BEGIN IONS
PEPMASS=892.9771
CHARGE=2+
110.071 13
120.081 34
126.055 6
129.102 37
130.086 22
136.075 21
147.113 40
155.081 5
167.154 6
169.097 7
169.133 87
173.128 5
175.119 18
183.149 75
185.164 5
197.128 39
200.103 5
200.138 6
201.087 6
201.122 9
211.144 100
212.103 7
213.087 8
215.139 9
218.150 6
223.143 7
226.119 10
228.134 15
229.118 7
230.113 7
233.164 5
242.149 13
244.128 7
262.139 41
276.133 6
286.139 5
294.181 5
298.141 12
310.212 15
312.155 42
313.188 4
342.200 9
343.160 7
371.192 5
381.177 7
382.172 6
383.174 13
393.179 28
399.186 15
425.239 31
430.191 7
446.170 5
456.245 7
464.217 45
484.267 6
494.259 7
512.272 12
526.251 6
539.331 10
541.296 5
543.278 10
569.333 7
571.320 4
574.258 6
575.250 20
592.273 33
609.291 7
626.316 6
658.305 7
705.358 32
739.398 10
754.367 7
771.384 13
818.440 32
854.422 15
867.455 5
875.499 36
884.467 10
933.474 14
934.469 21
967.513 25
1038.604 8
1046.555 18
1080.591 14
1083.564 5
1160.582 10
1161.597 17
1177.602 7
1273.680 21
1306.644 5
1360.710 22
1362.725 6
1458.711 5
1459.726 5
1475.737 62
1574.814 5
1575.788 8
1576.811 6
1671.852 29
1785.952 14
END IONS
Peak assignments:
129.102 → y1-H2O
130.086 → y1-NH3
147.113 → y1
169.133 → int PV-CO
173.128 → int SL-CO
183.149 → a2
197.128 → int PV
200.103 → int QA
200.138 → int LN-CO
201.122 → int SL
211.144 → b2
228.134 → int LN
229.118 → int LD
242.149 → int LQ
244.128 → y2-H2O
262.139 → y2
310.212 → b3
312.155 → int PVN(+0.98)
313.188 → int LQA
342.200 → int LDL
343.160 → int NLD
393.179 → y3
399.186 → int PVN(+0.98)S
425.239 → b4
430.191 → int N(+0.98)SLN
446.170 → int QAMD
456.245 → int LNLD
464.217 → y4
494.259 → b5-H2O
512.272 → b5
575.250 → y5-NH3
592.273 → y5
626.316 → int PVN(+0.98)SLN
705.358 → y6
739.398 → b7
818.440 → y7
884.467 → precursor-NH3^2+
933.474 → y8
967.513 → b9
1046.555 → y9
1080.591 → b10
1273.680 → y11
1360.710 → y12
1458.711 → y13-NH3
1459.726 → y13-NH3 isotope
1475.737 → y13
1574.814 → y14
1671.852 → y15
Proposed sequence: LPVN(+0.98)SLNLDLLQAMDK
ID confidence: high, 99%
Other candidates: none in contention
PTMs: deamidation on N4 | Formula: C78H133N19O26S | Theoretical neutral mass: 1783.9390 Da | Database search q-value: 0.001 | Residues whose order the peaks leave open: L6-N7

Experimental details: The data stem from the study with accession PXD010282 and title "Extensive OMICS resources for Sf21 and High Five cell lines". Organisms in this study: Spodoptera frugiperda and Trichoplusia ni. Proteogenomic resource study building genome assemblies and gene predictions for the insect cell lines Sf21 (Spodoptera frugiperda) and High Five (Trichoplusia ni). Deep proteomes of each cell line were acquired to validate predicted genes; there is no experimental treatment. Recorded for this sample: strain: Sf21; material: cells; extract: tryptic peptides, high pH reversed-phase prefractionated; method: MaxQuant Andromeda peak list, HCD FTMS. Proteolysis was carried out with trypsin. Fragment m/z values are singly charged equivalents where a charge could be assigned, and as recorded otherwise.